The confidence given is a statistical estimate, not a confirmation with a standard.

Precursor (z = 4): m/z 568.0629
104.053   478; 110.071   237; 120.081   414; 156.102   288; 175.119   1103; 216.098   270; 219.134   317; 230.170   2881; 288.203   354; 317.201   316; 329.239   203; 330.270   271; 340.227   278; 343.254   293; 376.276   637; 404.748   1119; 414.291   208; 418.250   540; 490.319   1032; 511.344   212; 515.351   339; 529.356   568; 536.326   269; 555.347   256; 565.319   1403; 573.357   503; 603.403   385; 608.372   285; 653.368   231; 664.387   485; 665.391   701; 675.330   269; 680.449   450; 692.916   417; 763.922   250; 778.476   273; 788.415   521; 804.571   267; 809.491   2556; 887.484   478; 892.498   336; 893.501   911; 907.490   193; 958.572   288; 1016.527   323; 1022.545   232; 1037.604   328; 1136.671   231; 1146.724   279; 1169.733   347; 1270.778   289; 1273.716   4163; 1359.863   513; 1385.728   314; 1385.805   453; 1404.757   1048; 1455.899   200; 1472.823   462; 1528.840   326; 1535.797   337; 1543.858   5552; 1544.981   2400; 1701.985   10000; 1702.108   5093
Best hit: [TMT6plex]-NK[TMT6plex]EQLSDMMMINK[TMT6plex] (confidence 0.99)
Formula: C88[13C]12H172N21[15N]3O28S3 | Calculated mass: 2268.2249 Da | Precursor mass error: -1.0 ppm | Matched intensity: 20% | Bonds covered: 7 of 12 | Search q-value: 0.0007 | Protein: Ras GTPase-activating-like protein IQGAP1 (IQGAP1, P46940) | Location: 941-953 | Measured neutral mass: 2268.222 Da | Residues the ladder does not order: N1-Q4, L5-D7
Assignments:
104.053   478 = immonium M; 110.071   237 = none; 120.081   414 = none; 156.102   288 = none; 175.119   1103 = none; 216.098   270 = none; 219.134   317 = none; 230.170   2881 = cleaved tag; 288.203   354 = none; 317.201   316 = none; 329.239   203 = none; 330.270   271 = none; 340.227   278 = none; 343.254   293 = none; 376.276   637 = y1; 404.748   1119 = none; 414.291   208 = none; 418.250   540 = none; 490.319   1032 = y2; 511.344   212 = none; 515.351   339 = none; 529.356   568 = none; 536.326   269 = none; 555.347   256 = none; 565.319   1403 = none; 573.357   503 = none; 603.403   385 = y3; 608.372   285 = none; 653.368   231 = none; 664.387   485 = none; 665.391   701 = none; 675.330   269 = none; 680.449   450 = none; 692.916   417 = none; 763.922   250 = none; 778.476   273 = none; 788.415   521 = none; 804.571   267 = none; 809.491   2556 = none; 887.484   478 = none; 892.498   336 = none; 893.501   911 = none; 907.490   193 = none; 958.572   288 = b4; 1016.527   323 = none; 1022.545   232 = none; 1037.604   328 = none; 1136.671   231 = none; 1146.724   279 = none; 1169.733   347 = none; 1270.778   289 = none; 1273.716   4163 = b7; 1359.863   513 = none; 1385.728   314 = none; 1385.805   453 = none; 1404.757   1048 = b8; 1455.899   200 = none; 1472.823   462 = none; 1528.840   326 = none; 1535.797   337 = b9; 1543.858   5552 = none; 1544.981   2400 = none; 1701.985   10000 = none; 1702.108   5093 = none

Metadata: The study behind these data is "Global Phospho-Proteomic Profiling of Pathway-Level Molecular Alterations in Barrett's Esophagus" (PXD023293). The sample analysed here came from Homo sapiens. Digestion was done with trypsin. The data come from Q Exactive HF-X. Processing: isotope clusters collapsed and converted to charge 1; other peaks left as measured.